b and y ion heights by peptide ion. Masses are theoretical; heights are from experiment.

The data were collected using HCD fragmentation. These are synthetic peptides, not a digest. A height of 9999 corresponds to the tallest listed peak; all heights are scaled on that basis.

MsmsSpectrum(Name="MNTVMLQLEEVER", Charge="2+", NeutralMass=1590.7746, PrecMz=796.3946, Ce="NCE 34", masses=[175.119, 246.091, 304.162, 347.138, 403.230, 446.207, 532.273, 661.315, 774.399, 902.458, 1015.542, 1060.517, 1146.582, 1245.651, 1346.698], heights=[4899, 3252, 733, 3320, 1311, 785, 1217, 1750, 2883, 3166, 5126, 419, 9999, 2673, 2097], label=["y1", "b2", "y2", "b3", "y3", "b4", "y4", "y5", "y6", "y7", "y8", "b9", "y9", "y10", "y11"])

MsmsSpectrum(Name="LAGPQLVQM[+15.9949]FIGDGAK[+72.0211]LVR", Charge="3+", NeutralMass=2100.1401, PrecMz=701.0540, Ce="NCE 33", masses=[175.119, 185.128, 242.150, 274.187, 339.203, 387.271, 467.261, 580.345, 587.388, 658.425, 679.414, 715.446, 807.472, 830.473, 887.495, 954.508, 959.017, 1000.579, 1101.576, 1147.647], heights=[4875, 1564, 1005, 542, 1106, 691, 1048, 842, 625, 422, 922, 2445, 655, 1103, 9999, 1626, 762, 1813, 933, 749], label=["y1", "b2", "b3", "y2", "b4", "y3", "b5", "b6", "y4", "y5", "b7", "y6", "b8", "y7", "y8", "b9", "y17++", "y9", "b10", "y10"])

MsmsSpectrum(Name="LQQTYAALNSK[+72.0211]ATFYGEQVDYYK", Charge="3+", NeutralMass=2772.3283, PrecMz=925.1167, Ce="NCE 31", masses=[147.113, 237.123, 242.150, 310.176, 370.208, 471.256, 473.239, 501.232, 588.266, 645.838, 687.335, 705.357, 742.341, 776.394, 805.415, 815.393, 889.478, 944.436, 999.478, 1001.457, 1003.521, 1090.553, 1164.521, 1311.589, 1412.637, 1483.674, 1609.822], heights=[8051, 1033, 9999, 3481, 1394, 1843, 3518, 785, 4516, 402, 3169, 1020, 551, 2671, 676, 2223, 1273, 866, 138, 9286, 776, 348, 5771, 1606, 1545, 2597, 609], label=["y1", "y3++", "b2", "y2", "b3", "b4", "y3", "y8++", "y4", "b11++", "y5", "b6", "y12++", "b7", "b14++", "y6", "b8", "y7", "y16++", "y8", "b9", "b10", "y9", "y10", "y11", "y12", "b14"])

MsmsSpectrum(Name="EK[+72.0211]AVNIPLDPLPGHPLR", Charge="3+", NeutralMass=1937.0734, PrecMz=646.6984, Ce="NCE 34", masses=[175.119, 261.661, 288.203, 290.172, 330.166, 338.698, 385.256, 395.240, 401.203, 412.729, 443.767, 500.271, 501.280, 522.315, 579.336, 606.348, 614.314, 662.890, 676.389, 727.398, 789.473, 886.526, 1001.553, 1052.562, 1114.637, 1211.690], heights=[1534, 419, 492, 195, 1608, 3166, 1435, 199, 1626, 160, 740, 447, 517, 406, 681, 1996, 872, 157, 9999, 2829, 718, 9638, 2093, 161, 737, 2451], label=["y1", "y4++", "y2", "y5++", "b2", "y6++", "y3", "y7++", "b3", "b7++", "y8++", "b4", "y9++", "y4", "y5", "y11++", "b5", "y12++", "y6", "b6", "y7", "y8", "y9", "b9", "y10", "y11"])

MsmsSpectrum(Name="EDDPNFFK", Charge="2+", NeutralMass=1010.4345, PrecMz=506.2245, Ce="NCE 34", masses=[147.113, 245.077, 294.181, 326.676, 384.190, 441.250, 555.293, 652.345, 767.372, 882.399], heights=[5380, 718, 5278, 4480, 318, 3249, 3952, 9999, 1153, 471], label=["y1", "b2", "y2", "y5++", "y6++", "y3", "y4", "y5", "y6", "y7"])

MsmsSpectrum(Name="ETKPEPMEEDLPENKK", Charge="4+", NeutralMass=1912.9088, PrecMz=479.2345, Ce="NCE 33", masses=[147.113, 231.098, 275.208, 293.148, 308.177, 364.719, 389.251, 518.293, 551.275, 585.288, 615.346, 616.795, 665.321, 728.430, 843.457, 972.500, 1101.542], heights=[6367, 5263, 507, 367, 2951, 310, 1805, 1202, 754, 596, 9999, 651, 1395, 920, 946, 738, 568], label=["y1", "b2", "y2", "b5++", "y5++", "y6++", "y3", "y4", "y9++", "b5", "y5", "y10++", "y11++", "y6", "y7", "y8", "y9"])

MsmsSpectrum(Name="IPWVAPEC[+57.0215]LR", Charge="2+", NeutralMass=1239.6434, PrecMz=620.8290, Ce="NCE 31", masses=[175.119, 211.144, 288.203, 337.668, 373.187, 397.223, 448.234, 496.292, 515.761, 564.287, 567.329, 577.276, 674.329, 745.366, 793.424, 844.435, 1030.514, 1127.567], heights=[2597, 2180, 119, 447, 132, 2160, 674, 450, 257, 7758, 1811, 248, 8944, 9999, 96, 8178, 5434, 891], label=["y1", "b2", "y2", "y5++", "y6++", "b3", "y3", "b4", "y8++", "y9++", "b5", "y4", "y5", "y6", "b7", "y7", "y8", "y9"])

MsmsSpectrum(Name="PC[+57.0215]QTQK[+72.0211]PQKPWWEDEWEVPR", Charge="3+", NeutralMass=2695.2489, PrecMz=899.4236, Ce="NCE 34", masses=[175.119, 186.124, 272.172, 371.240, 500.283, 686.362, 764.846, 828.894, 930.432, 941.450, 1041.508, 1059.474, 1156.061, 1245.553, 1431.633, 1528.686, 1656.781], heights=[3911, 335, 4338, 1526, 1093, 1548, 620, 1343, 2666, 1520, 1197, 4123, 1013, 5356, 1971, 9999, 646], label=["y1", "y3++", "y2", "y3", "y4", "y5", "y11++", "y12++", "y7", "y14++", "y15++", "y8", "y17++", "y9", "y10", "y11", "y12"])

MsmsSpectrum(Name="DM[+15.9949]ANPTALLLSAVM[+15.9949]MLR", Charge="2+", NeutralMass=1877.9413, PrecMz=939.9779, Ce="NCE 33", masses=[175.119, 263.070, 288.203, 334.107, 448.150, 545.202, 566.279, 665.347, 717.287, 736.384, 823.416, 936.501, 943.455, 1049.585, 1143.571, 1162.669, 1233.706, 1334.753, 1431.806], heights=[6821, 9999, 1808, 3410, 2563, 774, 1468, 784, 1664, 2600, 5927, 5327, 1127, 5078, 1028, 4318, 2622, 1157, 9159], label=["y1", "b2", "y2", "b3", "b4", "b5", "y4", "y5", "b7", "y6", "y7", "y8", "b9", "y9", "b11", "y10", "y11", "y12", "y13"])

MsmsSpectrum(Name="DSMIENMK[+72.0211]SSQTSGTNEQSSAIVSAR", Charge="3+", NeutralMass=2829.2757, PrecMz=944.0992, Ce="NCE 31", masses=[175.119, 203.066, 246.156, 333.188, 334.107, 432.257, 447.191, 545.341, 576.233, 616.378, 662.281, 690.276, 703.410, 754.371, 821.317, 892.377, 918.500, 1021.433, 1047.543, 1161.586, 1293.071, 1319.655, 1406.687, 1424.603, 1722.825], heights=[9999, 727, 574, 3960, 2359, 2280, 1096, 1843, 443, 1147, 339, 649, 1097, 210, 754, 92, 945, 167, 1074, 1322, 207, 485, 180, 312, 54], label=["y1", "b2", "y2", "y3", "b3", "y4", "b4", "y5", "b5", "y6", "b11++", "b6", "y7", "y15++", "b7", "b16++", "y9", "b8", "y10", "y11", "b24++", "y13", "y14", "b12", "y17"])

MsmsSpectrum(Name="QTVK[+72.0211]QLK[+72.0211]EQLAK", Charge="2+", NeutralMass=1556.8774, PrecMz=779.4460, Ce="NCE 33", masses=[147.113, 218.150, 230.114, 329.182, 331.234, 459.293, 529.298, 588.335, 615.359, 657.357, 770.441, 788.451, 901.535, 1029.594, 1099.599, 1229.710, 1328.778, 1429.826], heights=[2983, 2656, 1492, 4069, 1616, 1654, 619, 2983, 856, 250, 4919, 4682, 5273, 9999, 221, 4431, 2004, 217], label=["y1", "y2", "b2", "b3", "y3", "y4", "b4", "y5", "y9++", "b5", "b6", "y6", "y7", "y8", "b8", "y9", "y10", "y11"])

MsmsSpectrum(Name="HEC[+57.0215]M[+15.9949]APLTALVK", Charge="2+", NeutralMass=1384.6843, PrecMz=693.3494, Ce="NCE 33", masses=[147.113, 246.181, 267.109, 359.265, 371.247, 430.302, 531.350, 741.487, 812.524, 959.559], heights=[6889, 5175, 9999, 1649, 757, 1711, 1478, 3127, 2695, 477], label=["y1", "y2", "b2", "y3", "y7++", "y4", "y5", "y7", "y8", "y9"])

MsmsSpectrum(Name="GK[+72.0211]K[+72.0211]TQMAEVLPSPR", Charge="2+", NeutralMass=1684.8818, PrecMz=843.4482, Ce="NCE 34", masses=[175.119, 258.145, 272.172, 359.204, 456.257, 458.261, 559.309, 569.341, 668.409, 797.452, 868.489, 999.529, 1127.588, 1228.635, 1230.640, 1428.752], heights=[3432, 3547, 1228, 394, 9999, 4558, 550, 5654, 2998, 2766, 5869, 4536, 3654, 8227, 1811, 2824], label=["y1", "b2", "y2", "y3", "y4", "b3", "b4", "y5", "y6", "y7", "y8", "y9", "y10", "y11", "b10", "y12"])